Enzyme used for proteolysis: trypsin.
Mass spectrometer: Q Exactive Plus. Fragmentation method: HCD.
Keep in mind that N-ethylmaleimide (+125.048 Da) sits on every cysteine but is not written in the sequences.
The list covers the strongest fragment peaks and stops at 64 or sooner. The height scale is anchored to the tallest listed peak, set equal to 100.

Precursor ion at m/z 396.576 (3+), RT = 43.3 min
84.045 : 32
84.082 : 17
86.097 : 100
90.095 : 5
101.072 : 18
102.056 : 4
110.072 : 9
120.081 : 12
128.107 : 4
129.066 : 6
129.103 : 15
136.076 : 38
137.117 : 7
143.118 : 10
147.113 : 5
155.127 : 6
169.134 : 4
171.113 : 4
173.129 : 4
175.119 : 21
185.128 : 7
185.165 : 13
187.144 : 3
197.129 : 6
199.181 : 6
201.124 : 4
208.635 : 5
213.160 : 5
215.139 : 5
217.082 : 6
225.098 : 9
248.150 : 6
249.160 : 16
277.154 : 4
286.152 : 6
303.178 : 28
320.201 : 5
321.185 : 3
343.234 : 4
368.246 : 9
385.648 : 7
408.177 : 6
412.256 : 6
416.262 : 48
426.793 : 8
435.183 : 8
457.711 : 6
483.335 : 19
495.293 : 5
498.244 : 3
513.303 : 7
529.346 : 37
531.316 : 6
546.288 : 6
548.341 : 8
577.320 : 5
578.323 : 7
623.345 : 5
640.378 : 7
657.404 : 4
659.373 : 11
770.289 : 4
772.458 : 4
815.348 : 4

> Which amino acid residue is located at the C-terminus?
The residue is arginine (R).

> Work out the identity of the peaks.
175.119 -> y1, 303.178 -> y2, 416.262 -> y3, 208.635 -> y3^2, 529.346 -> y4, 657.404 -> y5, 343.234 -> b3, 531.316 -> b5, 659.373 -> b6, 772.458 -> b7, 286.152 -> y2-NH3, 640.378 -> y5-NH3, 412.256 -> b4-H2O, 513.303 -> b5-H2O, 321.185 -> b6-H2O^2, 187.144 -> int. LT-CO, 197.129 -> int. LT-H2O, 215.139 -> int. LT, 84.045 -> imm(Q-NH3), 84.082 -> imm(K-NH3), 86.097 -> imm(L/I), 101.072 -> imm(Q)

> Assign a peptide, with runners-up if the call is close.
KLTSTQLLQR
Confidence in the match: 0.99

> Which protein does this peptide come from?
Suppressor of variegation 2-10, isoform I (Su(var)2-10, A1Z7P5), residues 324 to 333 (shared; other genes: 2).